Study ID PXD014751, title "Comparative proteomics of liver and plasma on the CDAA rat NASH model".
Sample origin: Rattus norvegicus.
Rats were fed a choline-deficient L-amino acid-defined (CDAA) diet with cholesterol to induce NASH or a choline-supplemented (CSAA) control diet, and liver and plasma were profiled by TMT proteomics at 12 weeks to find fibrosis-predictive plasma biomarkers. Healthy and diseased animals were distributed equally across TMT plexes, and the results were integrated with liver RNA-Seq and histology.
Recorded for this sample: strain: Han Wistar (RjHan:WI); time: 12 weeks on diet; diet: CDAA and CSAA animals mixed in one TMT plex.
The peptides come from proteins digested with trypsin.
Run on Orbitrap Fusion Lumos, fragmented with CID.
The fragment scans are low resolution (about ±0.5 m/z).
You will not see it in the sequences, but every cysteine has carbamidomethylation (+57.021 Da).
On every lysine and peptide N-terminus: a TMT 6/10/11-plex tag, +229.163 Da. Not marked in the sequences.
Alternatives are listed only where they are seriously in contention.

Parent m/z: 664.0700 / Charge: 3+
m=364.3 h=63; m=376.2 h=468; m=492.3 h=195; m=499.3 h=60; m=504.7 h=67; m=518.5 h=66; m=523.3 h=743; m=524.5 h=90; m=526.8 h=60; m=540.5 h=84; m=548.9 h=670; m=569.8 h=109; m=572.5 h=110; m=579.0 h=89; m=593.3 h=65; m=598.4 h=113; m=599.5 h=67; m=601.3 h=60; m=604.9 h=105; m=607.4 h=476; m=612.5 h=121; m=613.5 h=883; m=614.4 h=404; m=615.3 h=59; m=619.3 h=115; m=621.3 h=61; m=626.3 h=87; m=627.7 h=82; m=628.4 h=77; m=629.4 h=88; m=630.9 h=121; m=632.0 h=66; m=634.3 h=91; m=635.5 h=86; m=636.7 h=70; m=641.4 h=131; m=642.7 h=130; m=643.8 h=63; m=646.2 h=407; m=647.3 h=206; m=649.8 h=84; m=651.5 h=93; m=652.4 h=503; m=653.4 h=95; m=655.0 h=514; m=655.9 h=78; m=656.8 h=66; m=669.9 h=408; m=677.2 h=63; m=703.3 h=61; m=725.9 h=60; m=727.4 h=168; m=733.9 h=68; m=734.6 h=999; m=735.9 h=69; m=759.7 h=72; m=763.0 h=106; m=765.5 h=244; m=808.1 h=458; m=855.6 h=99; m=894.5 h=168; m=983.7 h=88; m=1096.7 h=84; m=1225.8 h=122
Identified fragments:
  376.2 y1 +K
  523.3 y2 +F
  652.4 y3 +E
  765.5 y4 +I
  894.5 y5 +E
  727.4 b5
  855.6 b6 +Q
  983.7 b7 +Q
  492.3 b7++
  1096.7 b8 +L
  548.9 b8++
  1225.8 b9 +E
  613.5 b9++
  669.9 b10++ +I
  734.6 b11++ +E
  808.1 b12++ +F
  634.3 y3-H2O
  524.5 y2 iso1
  653.4 y3 iso1
First choice: AISILQQLEIEFK
Confidence: 0.99
Could also be: none
Mods: only the fixed ones; Calculated mass: 1989.1916 Da; Share of listed intensity explained: 55%; Bond coverage: 8 of 12; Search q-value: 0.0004; Protein: Eukaryotic initiation factor 4A-II (Eif4a2, Q5RKI1); Location: 88-100; Species: Rattus norvegicus; Cleavage: one end was not made by the enzyme; Residues whose order the peaks leave open: A1-L5